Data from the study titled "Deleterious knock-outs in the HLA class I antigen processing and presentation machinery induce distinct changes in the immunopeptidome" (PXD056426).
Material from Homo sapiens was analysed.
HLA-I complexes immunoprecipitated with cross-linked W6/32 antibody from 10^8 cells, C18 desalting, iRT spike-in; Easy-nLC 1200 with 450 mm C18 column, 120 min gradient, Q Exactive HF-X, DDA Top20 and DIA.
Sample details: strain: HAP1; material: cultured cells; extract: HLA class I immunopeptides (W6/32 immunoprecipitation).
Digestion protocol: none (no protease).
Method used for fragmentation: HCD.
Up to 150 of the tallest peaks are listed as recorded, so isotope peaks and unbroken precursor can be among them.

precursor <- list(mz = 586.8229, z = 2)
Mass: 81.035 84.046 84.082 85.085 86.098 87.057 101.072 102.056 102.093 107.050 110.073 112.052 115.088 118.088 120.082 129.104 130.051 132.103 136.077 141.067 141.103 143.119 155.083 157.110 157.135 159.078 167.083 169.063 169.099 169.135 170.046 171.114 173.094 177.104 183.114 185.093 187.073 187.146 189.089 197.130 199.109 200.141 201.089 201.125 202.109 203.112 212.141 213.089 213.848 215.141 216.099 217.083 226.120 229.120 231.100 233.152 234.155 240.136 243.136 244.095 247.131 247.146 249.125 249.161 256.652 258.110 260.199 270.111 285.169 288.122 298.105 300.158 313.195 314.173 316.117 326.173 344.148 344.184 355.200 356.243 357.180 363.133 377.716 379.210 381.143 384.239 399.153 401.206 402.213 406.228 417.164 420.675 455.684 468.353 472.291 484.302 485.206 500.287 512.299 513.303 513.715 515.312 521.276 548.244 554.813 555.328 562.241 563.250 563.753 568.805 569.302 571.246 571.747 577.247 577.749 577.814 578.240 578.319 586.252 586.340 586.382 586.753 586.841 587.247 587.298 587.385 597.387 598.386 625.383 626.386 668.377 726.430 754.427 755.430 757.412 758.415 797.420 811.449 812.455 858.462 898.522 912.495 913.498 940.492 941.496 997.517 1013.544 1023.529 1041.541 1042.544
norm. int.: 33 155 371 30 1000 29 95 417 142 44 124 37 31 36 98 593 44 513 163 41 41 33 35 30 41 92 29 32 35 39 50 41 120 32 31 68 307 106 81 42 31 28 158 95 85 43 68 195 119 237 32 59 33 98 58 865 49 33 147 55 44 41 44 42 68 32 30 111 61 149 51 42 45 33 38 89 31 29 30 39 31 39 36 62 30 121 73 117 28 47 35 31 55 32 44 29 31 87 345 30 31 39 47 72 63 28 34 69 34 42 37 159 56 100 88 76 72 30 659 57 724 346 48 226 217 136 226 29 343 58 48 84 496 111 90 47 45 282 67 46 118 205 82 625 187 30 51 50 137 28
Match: RQVQIEGETL
P(correct): 0.99
Other candidates: none found
PTMs: none
Formula: C49H85N15O18
Calculated monoisotopic mass: 1171.6197 Da
Explained intensity: 51%
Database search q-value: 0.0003
Source protein: Ras-like protein family member 11B (RASL11B, Q9BPW5)
Location: 72-81
Protein's organism: Homo sapiens
Precursor neutral mass: 1171.631 Da
Peak annotations:
84.046,imm E-H2O
86.098,imm L/I
101.072,imm Q
102.056,imm E
132.103,y1
159.078,internal-EG-CO
169.063,internal-EG-H2O
187.073,internal-EG
213.089,internal-ET-H2O
215.141,y2-H2O
231.100,internal-ET
233.152,y2
234.155,y2 isotope
243.136,internal-IE
270.111,internal-GET-H2O
285.169,b2
288.122,internal-GET
298.105,internal-EGE-H2O
300.158,internal-IEG
313.195,b5²⁺
316.117,internal-EGE
344.184,y3-H2O
356.243,a3
377.716,b6²⁺
384.239,b3
401.206,y4-H2O
402.213,y4-H2O isotope
406.228,b7²⁺
417.164,internal-EGET
484.302,a4
512.299,b4
513.303,b4 isotope
521.276,b9²⁺
577.814,precursor-H2O²⁺
578.319,precursor-H2O²⁺ isotope
597.387,a5
598.386,a5 isotope
625.383,b5
626.386,b5 isotope
726.430,a6
754.427,b6
755.430,b6 isotope
811.449,b7
812.455,b7 isotope
912.495,a8
913.498,a8 isotope
940.492,b8
941.496,b8 isotope
1013.544,a9
1023.529,b9-H2O
1041.541,b9
1042.544,b9 isotope